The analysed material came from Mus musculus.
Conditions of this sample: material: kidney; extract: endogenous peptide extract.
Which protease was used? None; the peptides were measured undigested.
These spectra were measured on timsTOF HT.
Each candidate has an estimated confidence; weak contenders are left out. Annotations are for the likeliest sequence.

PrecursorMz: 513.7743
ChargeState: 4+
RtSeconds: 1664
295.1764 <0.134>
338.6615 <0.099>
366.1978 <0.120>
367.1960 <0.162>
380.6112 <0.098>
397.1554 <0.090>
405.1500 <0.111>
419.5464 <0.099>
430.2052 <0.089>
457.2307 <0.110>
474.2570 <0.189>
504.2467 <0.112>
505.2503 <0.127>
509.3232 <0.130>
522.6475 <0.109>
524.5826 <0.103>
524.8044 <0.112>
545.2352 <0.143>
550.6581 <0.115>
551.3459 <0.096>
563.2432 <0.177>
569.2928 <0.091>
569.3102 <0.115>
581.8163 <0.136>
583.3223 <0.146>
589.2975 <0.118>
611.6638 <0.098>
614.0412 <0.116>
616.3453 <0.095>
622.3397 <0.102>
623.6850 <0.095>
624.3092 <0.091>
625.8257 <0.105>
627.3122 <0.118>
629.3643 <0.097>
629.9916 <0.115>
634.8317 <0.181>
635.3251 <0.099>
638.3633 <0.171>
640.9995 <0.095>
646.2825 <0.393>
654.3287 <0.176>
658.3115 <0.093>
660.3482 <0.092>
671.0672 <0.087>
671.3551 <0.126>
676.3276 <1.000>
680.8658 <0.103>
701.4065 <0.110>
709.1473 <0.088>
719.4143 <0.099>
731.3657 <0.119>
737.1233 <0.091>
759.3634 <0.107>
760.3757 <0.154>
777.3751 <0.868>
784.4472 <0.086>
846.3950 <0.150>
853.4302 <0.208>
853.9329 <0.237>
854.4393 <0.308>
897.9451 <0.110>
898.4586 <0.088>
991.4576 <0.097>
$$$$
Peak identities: 295.1764 [b3-H2O]; 338.6615 [y6(2+)]; 430.2052 [int SREG]; 569.3102 [int PMINL]; 581.8163 [b10(2+)]; 589.2975 [y5]; 625.8257 [y11-H2O(2+)]; 629.3643 [b11-H2O(2+)]; 634.8317 [y11(2+)]; 638.3633 [b11(2+)]; 640.9995 [b17(3+)]; 654.3287 [b6-NH3]; 658.3115 [y6-H2O]; 671.3551 [b6]; 676.3276 [y6]; 759.3634 [y7-H2O]; 777.3751 [y7]; 784.4472 [b7]
Rank 1: KSPMINLKYSLTSREGDL (very likely)
Modifications: none
Theoretical neutral mass: 2051.0721 Da
Cleavages seen: 7 of 17
From protein: N-acetyltransferase family 8 member 3 (Nat8f3, Q9JIY8)
Species: Mus musculus
Measured neutral mass: 2051.068 Da
Order not fixed by the main ion series: K1-N6, K8-S10, R14-D17